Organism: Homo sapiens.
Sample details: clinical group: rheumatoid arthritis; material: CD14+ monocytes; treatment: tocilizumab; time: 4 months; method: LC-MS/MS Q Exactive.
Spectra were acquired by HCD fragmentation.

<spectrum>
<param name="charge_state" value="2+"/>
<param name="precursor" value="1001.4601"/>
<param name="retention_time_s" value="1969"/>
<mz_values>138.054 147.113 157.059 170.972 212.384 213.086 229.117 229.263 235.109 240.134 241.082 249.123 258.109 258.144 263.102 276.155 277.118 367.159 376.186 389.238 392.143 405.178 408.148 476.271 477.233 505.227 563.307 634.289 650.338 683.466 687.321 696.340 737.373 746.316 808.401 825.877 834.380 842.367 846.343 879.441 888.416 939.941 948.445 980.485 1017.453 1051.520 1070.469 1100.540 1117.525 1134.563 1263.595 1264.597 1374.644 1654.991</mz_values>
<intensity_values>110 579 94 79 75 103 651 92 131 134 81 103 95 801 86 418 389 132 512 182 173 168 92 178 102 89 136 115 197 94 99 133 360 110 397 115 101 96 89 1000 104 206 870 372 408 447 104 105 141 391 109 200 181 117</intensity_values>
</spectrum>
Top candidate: ALDFENEMATAASSSSLEK selected as M+1
Certainty: 90%
Mods: none | Chemical formula: C83H133N21O34S | Theoretical neutral mass: 1999.9045 Da | Precursor neutral mass: 2000.906 Da (M+1 peak)
Peak identities: 147.113 y1; 276.155 y2; 389.238 y3; 476.271 y4; 563.307 y5; 650.338 y6; 737.373 y7; 808.401 y8; 879.441 y9; 980.485 y10; 1051.520 y11; 258.144 y2-H2O; 842.367 y16-H2O^2; 229.117 int. LD; 235.109 int. DF-CO; 249.123 int. FE-CO; 263.102 int. DF; 277.118 int. FE; 376.186 int. LDF; 392.143 int. DFE; 505.227 int. LDFE